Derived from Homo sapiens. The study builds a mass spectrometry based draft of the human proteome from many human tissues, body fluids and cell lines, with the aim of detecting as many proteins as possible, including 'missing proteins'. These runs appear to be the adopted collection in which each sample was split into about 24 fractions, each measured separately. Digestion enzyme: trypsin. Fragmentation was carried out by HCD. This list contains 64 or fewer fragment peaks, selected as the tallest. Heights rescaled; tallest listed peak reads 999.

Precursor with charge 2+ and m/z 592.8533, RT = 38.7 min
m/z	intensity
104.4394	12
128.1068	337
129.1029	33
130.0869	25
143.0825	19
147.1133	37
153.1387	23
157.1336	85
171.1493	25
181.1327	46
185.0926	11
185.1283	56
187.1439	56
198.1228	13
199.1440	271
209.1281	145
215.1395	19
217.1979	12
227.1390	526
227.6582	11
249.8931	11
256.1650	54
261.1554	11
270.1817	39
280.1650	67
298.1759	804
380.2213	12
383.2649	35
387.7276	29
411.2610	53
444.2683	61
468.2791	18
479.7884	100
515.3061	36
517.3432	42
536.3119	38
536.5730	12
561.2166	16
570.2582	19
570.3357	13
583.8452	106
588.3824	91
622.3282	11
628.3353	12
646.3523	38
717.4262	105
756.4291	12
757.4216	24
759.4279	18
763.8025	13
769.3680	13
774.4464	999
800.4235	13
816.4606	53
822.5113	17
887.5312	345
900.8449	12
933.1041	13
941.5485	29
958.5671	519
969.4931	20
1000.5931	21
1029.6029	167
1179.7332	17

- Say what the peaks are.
  y1+ +K (147.1133), y4+ +TRL (517.3432), y5+ +A (588.3824), y6+ +E (717.4262), y7+ +G (774.4464), y7++ (387.7276), y8+ +I (887.5312), y8++ (444.2683), y9+ +A (958.5671), y9++ (479.7884), y10+ +A (1029.6029), y10++ (515.3061), b2+ +[Acetyl]-LA (227.1390), b3+ +A (298.1759), b4+ +I (411.2610), b5+ +G (468.2791), y1-H2O+ (129.1029), y1-NH3+ (130.0869), y7-H2O+ (756.4291), y7-NH3+ (757.4216), y9-NH3+ (941.5485), b2-H2O+ (209.1281), b3-H2O+ (280.1650), a1+ (128.1068), a2+ (199.1440), a3+ (270.1817), a4+ (383.2649), p-H2O++ (583.8452), int(AA) (143.0825), int(AI-CO) (157.1336), int(AI) (185.1283), int(AAI) (256.1650)

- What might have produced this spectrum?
  [Acetyl]-LAAIGEATRLK
Probability: 99%

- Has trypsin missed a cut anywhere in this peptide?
  Cleavage did not occur after R9; the total is 1.

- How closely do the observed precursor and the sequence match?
  The deviation from the calculated m/z of 592.8535 is -0.4 ppm.